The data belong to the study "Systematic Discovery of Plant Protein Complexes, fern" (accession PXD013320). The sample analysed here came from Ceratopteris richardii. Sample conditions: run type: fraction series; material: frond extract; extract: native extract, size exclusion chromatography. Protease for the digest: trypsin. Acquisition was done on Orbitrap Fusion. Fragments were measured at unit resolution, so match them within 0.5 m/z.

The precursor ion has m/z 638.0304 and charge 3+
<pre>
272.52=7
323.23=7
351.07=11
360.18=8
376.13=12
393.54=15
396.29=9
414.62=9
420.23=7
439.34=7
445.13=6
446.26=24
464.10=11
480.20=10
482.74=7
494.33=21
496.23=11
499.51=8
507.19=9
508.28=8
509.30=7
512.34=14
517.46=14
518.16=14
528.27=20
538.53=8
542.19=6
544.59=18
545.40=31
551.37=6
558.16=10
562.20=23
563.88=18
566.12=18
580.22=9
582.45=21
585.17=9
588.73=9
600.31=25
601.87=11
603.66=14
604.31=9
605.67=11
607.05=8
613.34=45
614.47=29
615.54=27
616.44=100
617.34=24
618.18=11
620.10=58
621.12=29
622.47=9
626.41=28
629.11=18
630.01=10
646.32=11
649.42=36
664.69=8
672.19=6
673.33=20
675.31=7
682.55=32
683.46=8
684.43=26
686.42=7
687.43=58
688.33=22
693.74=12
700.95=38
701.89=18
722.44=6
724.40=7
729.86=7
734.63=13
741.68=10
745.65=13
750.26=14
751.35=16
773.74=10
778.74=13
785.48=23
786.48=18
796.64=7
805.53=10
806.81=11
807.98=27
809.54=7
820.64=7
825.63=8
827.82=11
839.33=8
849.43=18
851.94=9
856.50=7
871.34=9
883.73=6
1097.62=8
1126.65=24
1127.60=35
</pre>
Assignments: 446.26: y4, 494.33: b5-H2O, 512.34: b5, 545.40: y5, 551.37: b6-H2O, 613.34: b14²⁺, 616.44: y6, 617.34: y6+i, 682.55: b7, 683.46: b7+i, 684.43: b16²⁺, 687.43: y7, 688.33: y7+i, 700.95: y16²⁺, 786.48: y8, 856.50: b9, 1126.65: b13
Rank 1: EGLLVGISSGAAAVAAVEVAK (high, 99%)
Calculated monoisotopic mass: 1911.0677 Da | Error: +0.9 ppm | Bond coverage: 8 of 20 | From protein: Cysteine synthase (KP509_03G091800, A0A8T2V619) | Location: 353-373 | Measured neutral mass: 1911.069 Da | Order not shown by the fragments: E1-V5, G6-I7, G10-A13, E18-K21